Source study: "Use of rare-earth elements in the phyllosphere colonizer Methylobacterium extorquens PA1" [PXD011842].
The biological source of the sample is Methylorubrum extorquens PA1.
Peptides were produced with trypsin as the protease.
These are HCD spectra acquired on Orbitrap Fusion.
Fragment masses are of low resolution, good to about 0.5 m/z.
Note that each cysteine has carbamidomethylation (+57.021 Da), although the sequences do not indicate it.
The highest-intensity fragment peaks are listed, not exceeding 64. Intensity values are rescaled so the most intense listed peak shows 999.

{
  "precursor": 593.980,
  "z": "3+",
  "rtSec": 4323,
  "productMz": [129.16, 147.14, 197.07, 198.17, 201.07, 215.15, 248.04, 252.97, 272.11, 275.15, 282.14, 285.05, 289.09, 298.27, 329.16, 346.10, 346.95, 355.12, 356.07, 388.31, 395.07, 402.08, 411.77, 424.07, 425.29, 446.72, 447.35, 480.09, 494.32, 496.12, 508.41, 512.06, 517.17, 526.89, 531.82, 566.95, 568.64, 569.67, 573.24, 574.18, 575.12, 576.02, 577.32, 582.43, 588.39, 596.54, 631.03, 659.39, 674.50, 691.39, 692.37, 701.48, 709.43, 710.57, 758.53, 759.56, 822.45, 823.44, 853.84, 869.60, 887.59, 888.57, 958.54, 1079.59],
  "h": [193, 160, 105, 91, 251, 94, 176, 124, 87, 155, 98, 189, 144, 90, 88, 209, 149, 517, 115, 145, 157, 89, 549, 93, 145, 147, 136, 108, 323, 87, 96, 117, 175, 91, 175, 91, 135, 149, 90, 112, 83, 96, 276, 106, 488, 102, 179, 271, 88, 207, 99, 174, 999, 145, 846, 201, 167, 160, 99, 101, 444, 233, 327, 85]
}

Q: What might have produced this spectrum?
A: HDAAVTNLAEGLAELGAK
Match probability: 99%
Close rivals: -

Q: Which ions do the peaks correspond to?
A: {"147.14": "y1", "275.15": "y3", "388.31": "y4", "588.39": "y6", "701.48": "y7", "758.53": "y8", "887.59": "y9", "958.54": "y10", "480.09": "y10^2+", "494.32": "b5", "298.27": "b6^2+", "709.43": "b7", "355.12": "b7^2+", "822.45": "b8", "411.77": "b8^2+", "447.35": "b9^2+", "512.06": "b10^2+", "1079.59": "b11", "129.16": "y1-H2O", "577.32": "b6-H2O", "691.39": "b7-H2O", "710.57": "b7 iso1", "759.56": "y8 iso1", "888.57": "y9 iso1"}